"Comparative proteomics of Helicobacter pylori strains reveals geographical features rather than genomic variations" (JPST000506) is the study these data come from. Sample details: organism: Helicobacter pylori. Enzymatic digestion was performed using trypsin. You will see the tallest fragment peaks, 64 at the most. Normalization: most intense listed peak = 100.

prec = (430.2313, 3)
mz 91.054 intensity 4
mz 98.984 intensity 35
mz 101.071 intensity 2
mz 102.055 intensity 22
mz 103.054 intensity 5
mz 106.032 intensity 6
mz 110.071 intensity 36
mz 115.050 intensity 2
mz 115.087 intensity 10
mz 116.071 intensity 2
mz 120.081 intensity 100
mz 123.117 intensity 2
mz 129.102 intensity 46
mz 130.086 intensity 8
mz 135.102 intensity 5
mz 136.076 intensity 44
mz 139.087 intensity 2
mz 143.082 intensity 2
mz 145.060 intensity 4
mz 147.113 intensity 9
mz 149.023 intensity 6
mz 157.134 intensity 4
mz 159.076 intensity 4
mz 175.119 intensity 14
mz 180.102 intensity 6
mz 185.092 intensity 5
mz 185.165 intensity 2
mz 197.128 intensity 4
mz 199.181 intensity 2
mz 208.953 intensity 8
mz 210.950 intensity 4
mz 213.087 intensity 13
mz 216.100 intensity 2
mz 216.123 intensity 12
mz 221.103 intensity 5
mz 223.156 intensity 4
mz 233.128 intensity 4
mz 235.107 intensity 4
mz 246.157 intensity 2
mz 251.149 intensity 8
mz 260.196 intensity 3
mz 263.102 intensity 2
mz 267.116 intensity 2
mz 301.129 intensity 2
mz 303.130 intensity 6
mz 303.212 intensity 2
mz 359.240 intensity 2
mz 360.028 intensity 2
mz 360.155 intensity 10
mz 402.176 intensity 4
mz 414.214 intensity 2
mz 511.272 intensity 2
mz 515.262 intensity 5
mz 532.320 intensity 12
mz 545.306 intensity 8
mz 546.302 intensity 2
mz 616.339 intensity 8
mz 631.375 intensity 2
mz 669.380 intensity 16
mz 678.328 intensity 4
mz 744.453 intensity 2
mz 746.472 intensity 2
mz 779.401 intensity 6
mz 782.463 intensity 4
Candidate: FPDFIHTQKR
Confidence in the match: very high
Molecular formula: C60H89N17O15
Calculated mass: 1287.6724 Da
Precursor error: -0.3 ppm
Explained intensity: 35%
From protein: Catalase (katA, P77872)
Protein positions: 142-151
Species: Helicobacter pylori
Precursor neutral mass: 1287.672 Da
Annotated peaks:
mz,ion
101.071,imm(Q)
110.071,imm(H)
120.081,imm(F)
175.119,y(1)
303.212,y(2)
360.155,b(3)
532.320,y(4)
669.380,y(5)
782.463,y(6)